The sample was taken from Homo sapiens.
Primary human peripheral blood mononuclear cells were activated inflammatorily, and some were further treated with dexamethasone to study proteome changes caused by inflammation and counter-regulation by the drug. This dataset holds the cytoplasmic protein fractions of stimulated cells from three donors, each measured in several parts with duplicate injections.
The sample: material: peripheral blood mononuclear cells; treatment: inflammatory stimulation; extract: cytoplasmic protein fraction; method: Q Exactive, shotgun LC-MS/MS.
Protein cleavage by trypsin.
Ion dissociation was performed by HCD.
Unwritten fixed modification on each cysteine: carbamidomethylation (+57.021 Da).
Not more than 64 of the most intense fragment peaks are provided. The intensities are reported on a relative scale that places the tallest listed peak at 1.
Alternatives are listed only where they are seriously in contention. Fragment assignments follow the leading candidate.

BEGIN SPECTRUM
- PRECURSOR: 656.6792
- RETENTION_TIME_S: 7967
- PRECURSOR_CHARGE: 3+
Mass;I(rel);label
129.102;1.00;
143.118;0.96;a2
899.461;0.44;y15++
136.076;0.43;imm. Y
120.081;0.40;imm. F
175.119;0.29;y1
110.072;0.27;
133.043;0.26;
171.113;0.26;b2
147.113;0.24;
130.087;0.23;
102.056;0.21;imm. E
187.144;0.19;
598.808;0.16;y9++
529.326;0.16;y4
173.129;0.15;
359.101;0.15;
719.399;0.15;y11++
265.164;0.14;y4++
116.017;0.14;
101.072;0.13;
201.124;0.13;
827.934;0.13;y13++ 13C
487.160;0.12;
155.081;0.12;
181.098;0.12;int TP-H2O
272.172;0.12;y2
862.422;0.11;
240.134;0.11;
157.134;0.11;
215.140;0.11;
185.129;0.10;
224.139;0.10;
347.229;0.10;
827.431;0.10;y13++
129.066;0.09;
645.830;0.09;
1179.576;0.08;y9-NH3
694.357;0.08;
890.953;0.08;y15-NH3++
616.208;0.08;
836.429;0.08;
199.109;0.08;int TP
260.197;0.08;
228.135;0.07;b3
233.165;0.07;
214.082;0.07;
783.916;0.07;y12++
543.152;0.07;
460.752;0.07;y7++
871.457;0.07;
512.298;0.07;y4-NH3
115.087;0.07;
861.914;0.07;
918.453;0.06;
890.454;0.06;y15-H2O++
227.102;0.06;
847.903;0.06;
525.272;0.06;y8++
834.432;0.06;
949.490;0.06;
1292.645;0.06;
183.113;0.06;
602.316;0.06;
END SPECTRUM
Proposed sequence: AVGSSEKIFEYLDRTPR
Reliability: almost certain, 99%
Mods: none; Theoretical neutral mass: 1967.0112 Da; Explained intensity: 47%; Bond coverage: 11 of 16; Protein's organism: Homo sapiens